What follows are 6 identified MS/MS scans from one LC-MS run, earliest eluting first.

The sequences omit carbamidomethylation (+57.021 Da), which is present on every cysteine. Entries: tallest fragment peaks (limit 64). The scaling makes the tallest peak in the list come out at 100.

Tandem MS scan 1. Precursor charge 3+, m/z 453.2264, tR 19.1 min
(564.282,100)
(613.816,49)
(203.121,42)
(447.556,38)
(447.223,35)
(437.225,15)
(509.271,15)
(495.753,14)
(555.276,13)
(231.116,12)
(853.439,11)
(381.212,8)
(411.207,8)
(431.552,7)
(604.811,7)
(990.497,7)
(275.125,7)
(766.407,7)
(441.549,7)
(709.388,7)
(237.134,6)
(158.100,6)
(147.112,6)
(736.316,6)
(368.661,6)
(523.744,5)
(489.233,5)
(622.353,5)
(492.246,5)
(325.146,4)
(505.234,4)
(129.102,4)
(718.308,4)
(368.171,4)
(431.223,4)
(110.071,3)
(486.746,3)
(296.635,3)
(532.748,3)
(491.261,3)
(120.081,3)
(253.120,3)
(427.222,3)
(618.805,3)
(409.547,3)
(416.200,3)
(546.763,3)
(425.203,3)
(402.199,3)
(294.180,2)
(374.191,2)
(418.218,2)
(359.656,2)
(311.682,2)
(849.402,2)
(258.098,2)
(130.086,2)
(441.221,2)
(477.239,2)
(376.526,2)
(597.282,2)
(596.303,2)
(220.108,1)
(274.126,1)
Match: MVHHSGSIQSFK
Match confidence: 99%
Alternative assignments: none close
Precursor neutral mass: 1356.657 Da | Order not shown by the fragments: none
Explained peaks: 147.112: y(1); 294.180: y(2); 381.212: y(3); 509.271: y(4); 622.353: y(5); 311.682: y(5)^2; 709.388: y(6); 766.407: y(7); 853.439: y(8); 427.222: y(8)^2; 990.497: y(9); 495.753: y(9)^2; 564.282: y(10)^2; 376.526: y(10)^3; 613.816: y(11)^2; 409.547: y(11)^3; 231.116: b(2); 368.171: b(3); 505.234: b(4); 253.120: b(4)^2; 296.635: b(5)^2; 325.146: b(6)^2; 736.316: b(7); 368.661: b(7)^2; 849.402: b(8); 425.203: b(8)^2; 489.233: b(9)^2; 532.748: b(10)^2; 129.102: y(1)-H2O; 130.086: y(1)-NH3; 491.261: y(4)-H2O; 492.246: y(4)-NH3; 418.218: y(8)-H2O^2; 486.746: y(9)-H2O^2; 555.276: y(10)-H2O^2; 604.811: y(11)-H2O^2; 718.308: b(7)-H2O; 359.656: b(7)-H2O^2; 416.200: b(8)-H2O^2; 523.744: b(10)-H2O^2; 597.282: b(11)-H2O^2; 203.121: a(2); 477.239: a(4); 447.223: precursor-H2O^3; 237.134: VH internal; 275.125: HH internal; 374.191: VHH internal; 110.071: imm H; 120.081: imm F; 447.556: precursor-H2O^3 13C

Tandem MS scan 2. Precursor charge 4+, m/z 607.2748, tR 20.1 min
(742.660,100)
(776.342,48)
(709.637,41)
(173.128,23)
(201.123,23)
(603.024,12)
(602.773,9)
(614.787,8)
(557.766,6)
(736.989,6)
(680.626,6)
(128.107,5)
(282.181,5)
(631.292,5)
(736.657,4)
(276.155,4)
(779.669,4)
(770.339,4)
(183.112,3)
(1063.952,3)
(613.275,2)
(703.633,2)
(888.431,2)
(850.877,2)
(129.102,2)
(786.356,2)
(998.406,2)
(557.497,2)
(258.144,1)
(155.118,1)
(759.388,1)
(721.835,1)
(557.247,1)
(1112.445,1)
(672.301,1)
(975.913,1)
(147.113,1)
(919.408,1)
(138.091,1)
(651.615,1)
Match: VTVSSDHEEVDNPEEKPEEEK
Match confidence: 99%
Alternative assignments: none close
Precursor neutral mass: 2425.070 Da | Order not shown by the fragments: P13-E14, P17-E19
Explained peaks: 147.113: y(1); 276.155: y(2); 631.292: y(5); 759.388: y(6); 888.431: y(7); 557.766: y(9)^2; 614.787: y(10)^2; 672.301: y(11)^2; 721.835: y(12)^2; 786.356: y(13)^2; 850.877: y(14)^2; 919.408: y(15)^2; 613.275: y(15)^3; 651.615: y(16)^3; 680.626: y(17)^3; 1063.952: y(18)^2; 709.637: y(18)^3; 742.660: y(19)^3; 557.247: y(19)^4; 776.342: y(20)^3; 201.123: b(2); 129.102: y(1)-H2O; 258.144: y(2)-H2O; 183.112: b(2)-H2O; 282.181: b(3)-H2O; 173.128: a(2); 602.773: precursor-H2O^4; 603.024: precursor-NH3^4; 557.497: y(19)^4 13C

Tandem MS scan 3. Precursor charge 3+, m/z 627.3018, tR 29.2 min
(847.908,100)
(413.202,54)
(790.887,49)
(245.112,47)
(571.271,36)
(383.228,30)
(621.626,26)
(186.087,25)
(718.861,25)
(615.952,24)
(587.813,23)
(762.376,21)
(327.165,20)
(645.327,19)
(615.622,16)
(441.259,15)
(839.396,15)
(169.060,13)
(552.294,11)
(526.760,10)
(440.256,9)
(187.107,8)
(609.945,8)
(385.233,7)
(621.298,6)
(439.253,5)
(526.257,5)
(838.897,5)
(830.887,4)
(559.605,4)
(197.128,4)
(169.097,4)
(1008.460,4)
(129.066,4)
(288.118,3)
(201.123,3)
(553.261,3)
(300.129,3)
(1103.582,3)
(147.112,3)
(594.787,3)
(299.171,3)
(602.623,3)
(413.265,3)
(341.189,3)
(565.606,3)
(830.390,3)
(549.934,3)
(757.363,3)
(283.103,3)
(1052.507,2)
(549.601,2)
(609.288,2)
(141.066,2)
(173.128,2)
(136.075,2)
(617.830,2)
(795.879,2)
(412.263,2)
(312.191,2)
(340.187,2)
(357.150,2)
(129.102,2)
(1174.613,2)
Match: GQNGSFDAPNERPYSLK
Match confidence: 99%
Alternative assignments: none close
Precursor neutral mass: 1878.884 Da | Order not shown by the fragments: G1-Q2, P9-L16
Explained peaks: 147.112: y(1); 1103.582: y(9); 552.294: y(9)^2; 1174.613: y(10); 587.813: y(10)^2; 645.327: y(11)^2; 718.861: y(12)^2; 762.376: y(13)^2; 790.887: y(14)^2; 847.908: y(15)^2; 565.606: y(15)^3; 186.087: b(2); 300.129: b(3); 357.150: b(4); 129.102: y(1)-H2O; 838.897: y(15)-H2O^2; 839.396: y(15)-NH3^2; 169.060: b(2)-NH3; 283.103: b(3)-NH3; 621.298: precursor-H2O^3; 621.626: precursor-NH3^3; 169.097: AP internal; 173.128: SL-CO internal; 201.123: SL internal; 757.363: PNERPY internal; 136.075: imm Y

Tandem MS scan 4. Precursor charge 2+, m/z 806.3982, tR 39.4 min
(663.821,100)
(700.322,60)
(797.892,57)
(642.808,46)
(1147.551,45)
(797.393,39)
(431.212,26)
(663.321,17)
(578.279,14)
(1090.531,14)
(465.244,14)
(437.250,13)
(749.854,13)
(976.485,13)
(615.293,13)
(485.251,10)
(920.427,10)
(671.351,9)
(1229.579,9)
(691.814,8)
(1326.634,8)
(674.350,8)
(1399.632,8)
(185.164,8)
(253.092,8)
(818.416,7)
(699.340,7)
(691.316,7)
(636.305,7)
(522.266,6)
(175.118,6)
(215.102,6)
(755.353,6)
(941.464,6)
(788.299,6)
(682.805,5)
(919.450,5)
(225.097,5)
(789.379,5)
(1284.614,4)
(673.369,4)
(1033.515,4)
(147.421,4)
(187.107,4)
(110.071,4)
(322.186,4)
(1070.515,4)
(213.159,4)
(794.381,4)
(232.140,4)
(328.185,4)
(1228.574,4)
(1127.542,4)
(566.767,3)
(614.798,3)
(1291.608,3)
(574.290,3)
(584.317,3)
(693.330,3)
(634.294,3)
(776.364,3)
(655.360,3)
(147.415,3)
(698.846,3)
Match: IVDHGNGTFSVYFR
Match confidence: 99%
Alternative assignments: none close
Precursor neutral mass: 1610.782 Da | Order not shown by the fragments: none
Explained peaks: 175.118: y(1); 322.186: y(2); 485.251: y(3); 584.317: y(4); 671.351: y(5); 818.416: y(6); 976.485: y(8); 1090.531: y(9); 1147.551: y(10); 1284.614: y(11); 642.808: y(11)^2; 1399.632: y(12); 700.322: y(12)^2; 749.854: y(13)^2; 213.159: b(2); 328.185: b(3); 465.244: b(4); 522.266: b(5); 636.305: b(6); 693.330: b(7); 794.381: b(8); 1127.542: b(11); 634.294: y(11)-NH3^2; 691.316: y(12)-H2O^2; 691.814: y(12)-NH3^2; 776.364: b(8)-H2O; 185.164: a(2); 437.250: a(4); 797.393: precursor-H2O^2; 797.892: precursor-NH3^2; 187.107: SV internal; 215.102: VD internal; 225.097: DH-CO internal; 253.092: DH internal; 110.071: imm H

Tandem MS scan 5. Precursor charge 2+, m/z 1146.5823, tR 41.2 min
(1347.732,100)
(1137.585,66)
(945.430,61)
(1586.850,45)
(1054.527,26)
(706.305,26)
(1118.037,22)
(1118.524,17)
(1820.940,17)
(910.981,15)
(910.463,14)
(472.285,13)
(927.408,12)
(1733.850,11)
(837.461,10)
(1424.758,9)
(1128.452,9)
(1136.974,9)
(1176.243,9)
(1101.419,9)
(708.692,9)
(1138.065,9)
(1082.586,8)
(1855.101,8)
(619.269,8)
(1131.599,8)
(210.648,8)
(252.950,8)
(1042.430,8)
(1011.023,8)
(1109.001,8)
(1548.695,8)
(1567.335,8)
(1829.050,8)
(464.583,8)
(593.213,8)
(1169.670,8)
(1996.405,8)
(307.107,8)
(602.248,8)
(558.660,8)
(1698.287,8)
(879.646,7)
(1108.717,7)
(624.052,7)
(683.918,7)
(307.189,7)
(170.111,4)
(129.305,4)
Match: SPSAEFSPAAPPGISSIHSPSLR
Match confidence: 90%
Alternative assignments: none close
Precursor neutral mass: 2291.150 Da | Order not shown by the fragments: S1-P2, A4-E5, P8-A10, P11-H18, P20-R23
Explained peaks: 472.285: y(4); 1347.732: y(13); 1586.850: y(16); 837.461: y(17)^2; 1820.940: y(18); 910.981: y(18)^2; 1011.023: y(20)^2; 1054.527: y(21)^2; 619.269: b(6); 706.305: b(7); 945.430: b(10); 1733.850: b(18); 927.408: b(10)-H2O; 1137.585: precursor-H2O^2; 1138.065: precursor-NH3^2

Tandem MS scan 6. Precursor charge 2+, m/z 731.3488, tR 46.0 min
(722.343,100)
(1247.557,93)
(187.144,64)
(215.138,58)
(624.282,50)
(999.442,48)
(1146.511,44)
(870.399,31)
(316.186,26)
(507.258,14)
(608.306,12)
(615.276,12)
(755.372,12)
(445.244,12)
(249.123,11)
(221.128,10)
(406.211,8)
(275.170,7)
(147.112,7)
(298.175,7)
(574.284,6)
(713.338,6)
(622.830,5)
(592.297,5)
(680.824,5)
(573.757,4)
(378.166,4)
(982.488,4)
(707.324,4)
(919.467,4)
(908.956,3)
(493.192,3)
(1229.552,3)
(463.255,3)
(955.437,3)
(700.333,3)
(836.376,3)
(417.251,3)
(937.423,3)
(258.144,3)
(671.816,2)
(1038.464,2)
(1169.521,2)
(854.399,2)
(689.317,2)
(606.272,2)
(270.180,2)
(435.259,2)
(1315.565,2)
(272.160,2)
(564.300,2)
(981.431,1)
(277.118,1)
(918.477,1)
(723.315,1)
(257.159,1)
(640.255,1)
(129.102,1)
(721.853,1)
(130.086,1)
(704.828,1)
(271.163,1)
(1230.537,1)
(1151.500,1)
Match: TLTFEDFTTMQK
Match confidence: 99%
Alternative assignments: none close
Precursor neutral mass: 1460.683 Da | Order not shown by the fragments: none
Explained peaks: 147.112: y(1); 275.170: y(2); 406.211: y(3); 507.258: y(4); 608.306: y(5); 755.372: y(6); 870.399: y(7); 999.442: y(8); 1146.511: y(9); 573.757: y(9)^2; 1247.557: y(10); 624.282: y(10)^2; 680.824: y(11)^2; 215.138: b(2); 316.186: b(3); 463.255: b(4); 592.297: b(5); 707.324: b(6); 955.437: b(8); 129.102: y(1)-H2O; 130.086: y(1)-NH3; 257.159: y(2)-H2O; 258.144: y(2)-NH3; 981.431: y(8)-H2O; 1229.552: y(10)-H2O; 1230.537: y(10)-NH3; 615.276: y(10)-H2O^2; 671.816: y(11)-H2O^2; 298.175: b(3)-H2O; 445.244: b(4)-H2O; 574.284: b(5)-H2O; 689.317: b(6)-H2O; 836.376: b(7)-H2O; 937.423: b(8)-H2O; 1169.521: b(10)-H2O; 187.144: a(2); 435.259: a(4); 564.300: a(5); 722.343: precursor-H2O^2; 221.128: TF-CO internal; 249.123: TF internal; 277.118: FE internal; 378.166: TFE internal; 493.192: TFED internal

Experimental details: Conditions of this sample: run type: standard. Method used for fragmentation: HCD. Sample: chemically synthesised peptides.